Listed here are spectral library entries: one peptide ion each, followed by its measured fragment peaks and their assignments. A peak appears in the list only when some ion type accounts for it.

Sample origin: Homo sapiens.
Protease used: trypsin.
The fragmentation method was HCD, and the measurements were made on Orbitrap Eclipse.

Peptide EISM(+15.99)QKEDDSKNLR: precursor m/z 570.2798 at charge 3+
175.12	27	y1
215.14	100	a2
216.13	5	internal-SK
225.12	8	b2-H2O
235.07	8	internal-SM(+15.99)
243.13	8	b2
257.16	8	y4-NH3^2
265.67	7	y4^2
288.20	9	y2
309.19	66	y5^2
312.15	7	b3-H2O
366.70	15	y6^2
402.25	38	y3
424.22	7	y7^2
488.74	6	y8^2
489.57	18	y12^3
530.34	11	y4
552.79	10	y9^2
564.28	56	prec-H2O^3
607.81	7	y10-H2O^2
608.30	16	y10-NH3^2
616.82	8	y10^2
617.37	23	y5
658.34	8	y11-CH4SO^2
690.33	8	y11^2
701.85	45	y12-CH4SO^2
725.34	6	y12-NH3^2
732.40	10	y6
733.85	54	y12^2
847.43	15	y7
976.47	19	y8
1074.45	5	b9-H2O
1104.57	9	y9
1215.60	4	y10-NH3
Chance of being right: 99%